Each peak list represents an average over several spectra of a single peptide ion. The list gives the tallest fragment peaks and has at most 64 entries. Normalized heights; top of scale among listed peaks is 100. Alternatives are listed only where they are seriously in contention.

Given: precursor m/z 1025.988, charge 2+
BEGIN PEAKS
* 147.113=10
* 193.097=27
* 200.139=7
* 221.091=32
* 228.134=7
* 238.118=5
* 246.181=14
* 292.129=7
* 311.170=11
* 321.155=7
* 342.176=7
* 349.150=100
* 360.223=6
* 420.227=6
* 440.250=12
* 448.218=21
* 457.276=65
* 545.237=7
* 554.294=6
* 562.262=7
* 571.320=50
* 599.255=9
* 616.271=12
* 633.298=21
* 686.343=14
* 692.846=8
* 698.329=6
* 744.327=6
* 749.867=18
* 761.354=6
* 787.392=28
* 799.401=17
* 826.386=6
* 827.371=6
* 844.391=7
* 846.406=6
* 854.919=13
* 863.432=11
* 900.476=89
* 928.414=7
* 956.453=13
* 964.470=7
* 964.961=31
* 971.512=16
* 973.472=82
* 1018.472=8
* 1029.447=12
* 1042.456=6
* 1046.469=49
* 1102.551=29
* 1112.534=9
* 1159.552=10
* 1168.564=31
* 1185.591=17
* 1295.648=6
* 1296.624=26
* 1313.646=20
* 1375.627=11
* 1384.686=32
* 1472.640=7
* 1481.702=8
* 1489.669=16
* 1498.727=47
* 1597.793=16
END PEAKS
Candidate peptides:
- GYQVNAQM[+57.0215]MALTDNPNVK: very likely
- GYQVNAQMM[+57.0215]ALTDNPNVK: long shot
Modified residues: carbamidomethylation on M8
Calculated monoisotopic mass: 2049.9612 Da
Protein: Ornithine carbamoyltransferase subunit F (argF, P06960)
Residues whose order the peaks leave open: G1-Y2
Peaks accounted for, assuming the first: 147.11 y1, 246.18 y2, 360.22 y3, 457.28 y4, 571.32 y5, 686.34 y6, 787.39 y7, 900.48 y8, 971.51 y9, 1102.55 y10, 221.09 b2, 349.15 b3, 448.22 b4, 562.26 b5, 633.30 b6, 761.35 b7, 440.25 y4-NH3, 554.29 y5-NH3, 545.24 b5-NH3, 616.27 b6-NH3, 744.33 b7-NH3, 193.10 a2, 321.16 a3, 420.23 a4, 200.14 internal QV-CO, 228.13 internal QV, 292.13 internal YQ, 311.17 internal PNV, 342.18 internal QVN

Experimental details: Sampled organism(s): Escherichia coli. The experiment used HCD for fragmentation.